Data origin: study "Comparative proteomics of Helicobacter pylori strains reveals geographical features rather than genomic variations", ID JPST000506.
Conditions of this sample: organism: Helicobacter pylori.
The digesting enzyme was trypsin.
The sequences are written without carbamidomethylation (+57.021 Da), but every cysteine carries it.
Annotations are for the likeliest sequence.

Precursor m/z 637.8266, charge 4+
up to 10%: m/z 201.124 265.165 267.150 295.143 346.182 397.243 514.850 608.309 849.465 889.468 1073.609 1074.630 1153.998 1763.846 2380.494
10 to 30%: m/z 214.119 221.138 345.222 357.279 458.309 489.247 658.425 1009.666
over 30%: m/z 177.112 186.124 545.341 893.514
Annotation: [(345.222, "y3"), (458.309, "y4"), (545.341, "y5"), (658.425, "y6"), (1073.609, "y10"), (214.119, "b2"), (186.124, "a2"), (201.124, "internal LS")]
Candidate peptides:
1) NVSAYSTESVAQHTLACALSLLGR, highly likely
PTMs: only the fixed ones | Molecular formula: C108H178N32O37S | Error: +0.8 ppm | Explained intensity: 49% | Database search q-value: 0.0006